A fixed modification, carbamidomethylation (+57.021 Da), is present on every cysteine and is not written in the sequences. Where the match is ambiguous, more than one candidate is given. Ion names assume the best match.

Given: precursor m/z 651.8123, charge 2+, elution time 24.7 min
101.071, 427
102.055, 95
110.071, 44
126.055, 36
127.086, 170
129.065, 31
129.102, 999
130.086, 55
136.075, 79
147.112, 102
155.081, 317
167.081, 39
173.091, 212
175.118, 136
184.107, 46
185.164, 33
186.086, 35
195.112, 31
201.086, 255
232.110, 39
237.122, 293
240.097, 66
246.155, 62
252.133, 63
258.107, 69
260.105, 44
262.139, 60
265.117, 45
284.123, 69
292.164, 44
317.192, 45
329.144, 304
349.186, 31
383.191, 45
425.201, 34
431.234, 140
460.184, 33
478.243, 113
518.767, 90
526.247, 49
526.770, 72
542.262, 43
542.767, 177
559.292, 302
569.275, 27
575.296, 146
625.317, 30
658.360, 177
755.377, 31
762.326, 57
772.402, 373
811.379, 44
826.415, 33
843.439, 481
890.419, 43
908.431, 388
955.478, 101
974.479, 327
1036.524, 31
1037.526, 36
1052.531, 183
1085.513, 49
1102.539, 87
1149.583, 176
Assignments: y1 (175.118); y2 (246.155); y3 (317.192); y4 (431.234); y5 (559.292); y6 (658.360); y7 (772.402); y8 (843.439); y9 (974.479); y10 (1102.539); b2 (201.086); b3 (329.144); b4 (460.184); y5-NH3 (542.262); y7-NH3 (755.377); y8-NH3 (826.415); y10-NH3 (1085.513); a2 (173.091); imm(Q) (101.071); imm(E) (102.055)
Peptide call: AEQMANVQNAAR, probability 99%
Molecular formula: C51H87N19O19S; Calculated monoisotopic mass: 1301.6146 Da; Mass error: -3.5 ppm; Matched intensity: 44%; Bond coverage: 10 of 11; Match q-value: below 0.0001; Source protein: Tight junction protein 2a (zona occludens 2) (TJP2, A0A671XIC6); Protein positions: 793-804; Protein's organism: Sparus aurata

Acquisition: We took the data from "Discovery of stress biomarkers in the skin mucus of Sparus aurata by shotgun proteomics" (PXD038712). The biological source of the sample is Sparus aurata. The sample: material: skin mucus; treatment: hypoxia. Protein cleavage by trypsin. Instrument = Q Exactive.